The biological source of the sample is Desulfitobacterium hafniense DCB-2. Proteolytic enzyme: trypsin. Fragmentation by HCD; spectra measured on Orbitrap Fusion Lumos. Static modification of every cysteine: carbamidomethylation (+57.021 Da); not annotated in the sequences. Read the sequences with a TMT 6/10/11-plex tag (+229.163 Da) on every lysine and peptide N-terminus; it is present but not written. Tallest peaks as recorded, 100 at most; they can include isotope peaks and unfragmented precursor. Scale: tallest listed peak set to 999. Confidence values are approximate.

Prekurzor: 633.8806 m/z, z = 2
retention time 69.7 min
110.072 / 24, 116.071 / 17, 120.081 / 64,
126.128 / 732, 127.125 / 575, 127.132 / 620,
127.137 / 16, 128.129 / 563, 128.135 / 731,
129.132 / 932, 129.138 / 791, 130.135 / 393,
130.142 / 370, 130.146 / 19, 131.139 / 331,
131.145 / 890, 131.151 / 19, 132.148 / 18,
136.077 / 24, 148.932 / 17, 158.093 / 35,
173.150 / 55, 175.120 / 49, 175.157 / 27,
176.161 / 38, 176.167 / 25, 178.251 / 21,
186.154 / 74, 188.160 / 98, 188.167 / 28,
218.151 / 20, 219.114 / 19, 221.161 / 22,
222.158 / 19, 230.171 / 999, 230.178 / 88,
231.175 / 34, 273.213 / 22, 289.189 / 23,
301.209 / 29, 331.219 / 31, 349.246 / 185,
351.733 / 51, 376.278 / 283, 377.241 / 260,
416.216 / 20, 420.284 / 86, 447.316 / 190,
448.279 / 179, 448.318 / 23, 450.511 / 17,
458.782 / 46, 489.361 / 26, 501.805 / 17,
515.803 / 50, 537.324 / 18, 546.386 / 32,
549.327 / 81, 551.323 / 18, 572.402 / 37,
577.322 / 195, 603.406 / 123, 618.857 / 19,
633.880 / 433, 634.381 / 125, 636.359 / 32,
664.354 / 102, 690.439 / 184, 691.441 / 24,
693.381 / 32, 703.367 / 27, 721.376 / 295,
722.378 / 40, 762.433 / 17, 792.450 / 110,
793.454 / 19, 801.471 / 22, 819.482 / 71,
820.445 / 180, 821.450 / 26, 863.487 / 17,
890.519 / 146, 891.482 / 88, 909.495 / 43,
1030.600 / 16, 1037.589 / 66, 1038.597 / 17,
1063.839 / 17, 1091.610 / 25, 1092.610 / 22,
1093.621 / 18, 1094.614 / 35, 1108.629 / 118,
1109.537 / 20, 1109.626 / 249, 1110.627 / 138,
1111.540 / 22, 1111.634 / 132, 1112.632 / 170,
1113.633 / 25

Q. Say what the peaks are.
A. 376.278 y1, 447.316 y2, 546.386 y3, 603.406 y4, 690.439 y5, 819.482 y6, 890.519 y7, 377.241 b1, 448.279 b2, 577.322 b3, 664.354 b4, 721.376 b5, 820.445 b6, 891.482 b7, 801.471 y6-H2O, 703.367 b5-H2O, 349.246 a1, 420.284 a2, 549.327 a3, 636.359 a4, 693.381 a5, 792.450 a6, 863.487 a7, 633.880 prec++, 120.081 imm F, 230.171 intact tag, 126.128 tag reporter, 127.125 tag reporter, 127.132 tag reporter, 127.137 tag reporter, 128.129 tag reporter, 128.135 tag reporter, 129.132 tag reporter, 129.138 tag reporter, 130.135 tag reporter, 130.142 tag reporter, 130.146 tag reporter, 131.139 tag reporter, 131.145 tag reporter, 131.151 tag reporter, 132.148 tag reporter 13C, 231.175 intact tag 13C, 448.318 y2 13C, 634.381 prec++ 13C, 691.441 y5 13C, 722.378 b5 13C, 793.454 a6 13C, 821.450 b6 13C

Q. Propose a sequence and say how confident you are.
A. FAESGVAK
Conf.: 0.99

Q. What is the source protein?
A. Transcriptional regulator, LysR family (Dhaf_1826, B8FQH9), residues 162 to 169.

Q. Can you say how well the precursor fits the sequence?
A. Computed m/z 633.8765, giving +6.4 ppm error.

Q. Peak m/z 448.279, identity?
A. The peak at m/z 448.279 is assigned to b2, which represents the first 2 residues (FA), charge 1+.